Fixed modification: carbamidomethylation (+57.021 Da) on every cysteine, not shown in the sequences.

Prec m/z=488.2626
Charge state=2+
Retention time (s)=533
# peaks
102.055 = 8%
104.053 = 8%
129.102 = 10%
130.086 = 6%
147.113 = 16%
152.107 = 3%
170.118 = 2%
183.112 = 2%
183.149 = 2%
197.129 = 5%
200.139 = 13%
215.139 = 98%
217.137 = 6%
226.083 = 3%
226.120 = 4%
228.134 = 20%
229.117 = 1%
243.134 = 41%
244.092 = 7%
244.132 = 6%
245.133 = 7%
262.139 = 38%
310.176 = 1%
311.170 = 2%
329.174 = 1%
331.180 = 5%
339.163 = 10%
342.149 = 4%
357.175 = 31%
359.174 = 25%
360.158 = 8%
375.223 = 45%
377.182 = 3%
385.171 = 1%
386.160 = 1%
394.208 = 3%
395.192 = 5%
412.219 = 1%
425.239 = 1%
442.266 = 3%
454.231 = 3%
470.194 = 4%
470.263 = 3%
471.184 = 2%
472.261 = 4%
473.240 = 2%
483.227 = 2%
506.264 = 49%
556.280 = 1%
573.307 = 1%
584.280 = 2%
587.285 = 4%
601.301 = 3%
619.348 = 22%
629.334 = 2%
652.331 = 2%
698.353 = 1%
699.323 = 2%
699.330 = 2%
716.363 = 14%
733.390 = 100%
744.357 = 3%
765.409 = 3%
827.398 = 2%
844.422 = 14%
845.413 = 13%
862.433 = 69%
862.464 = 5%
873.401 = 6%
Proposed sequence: LENLMLDK - firm
PTMs: none
Intensity explained: 89%
Cleavages seen: 7 of 7
Measured neutral mass: 974.511 Da
Residues whose order the peaks leave open: none
Fragment ions: 102.055 [Imm-E], 104.053 [Imm-M], 129.102 [y1-H2O], 130.086 [y1-NH3], 147.113 [y1], 200.139 [internal NL-CO], 215.139 [a2], 217.137 [internal LM-CO], 226.083 [internal EN-H2O], 228.134 [internal NL], 229.117 [internal LD], 243.134 [b2], 244.092 [internal EN], 244.132 [y2-H2O], 245.133 [internal LM], 262.139 [y2], 310.176 [y5++], 339.163 [b3-H2O], 357.175 [b3], 359.174 [internal NLM], 360.158 [internal MLD], 375.223 [y3], 442.266 [a4], 470.263 [b4], 472.261 [internal NLML], 473.240 [internal LMLD], 506.264 [y4], 573.307 [a5], 584.280 [b5-NH3], 601.301 [b5], 619.348 [y5], 716.363 [y6-NH3], 733.390 [y6], 844.422 [y7-H2O], 845.413 [y7-NH3], 862.433 [y7]

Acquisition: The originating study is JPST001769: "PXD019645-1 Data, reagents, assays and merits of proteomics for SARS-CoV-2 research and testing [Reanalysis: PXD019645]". Digestion: trypsin. Instrument | Orbitrap Fusion Lumos.